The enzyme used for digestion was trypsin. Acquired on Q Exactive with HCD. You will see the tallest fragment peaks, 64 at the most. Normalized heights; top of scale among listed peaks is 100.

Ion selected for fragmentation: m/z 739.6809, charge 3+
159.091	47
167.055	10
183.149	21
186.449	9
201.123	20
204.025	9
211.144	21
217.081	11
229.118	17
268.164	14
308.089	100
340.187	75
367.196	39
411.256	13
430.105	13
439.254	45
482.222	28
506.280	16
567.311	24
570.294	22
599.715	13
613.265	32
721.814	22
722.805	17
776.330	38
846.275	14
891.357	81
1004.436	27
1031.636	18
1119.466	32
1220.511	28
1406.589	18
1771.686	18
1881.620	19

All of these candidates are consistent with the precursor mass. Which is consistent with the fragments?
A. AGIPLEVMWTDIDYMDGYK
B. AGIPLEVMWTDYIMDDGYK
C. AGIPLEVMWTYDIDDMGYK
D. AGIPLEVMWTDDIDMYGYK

Selected: A, AGIPLEVMWTDIDYMDGYK. b and y ion matches: 9 for A, 6 for B, 5 for C and 6 for D.

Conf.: high, 99%
Ion assignments: 891.357 is y7, 340.187 is int. PLE, 159.091 is imm(W), 439.254 is int. PLEV, 367.196 is y3, 776.330 is y6, 613.265 is y5, 1119.466 is y9, 1220.511 is y10, 482.222 is y4, 1004.436 is y8, 570.294 is int. PLEVM, 1406.589 is y11, 268.164 is int. GIP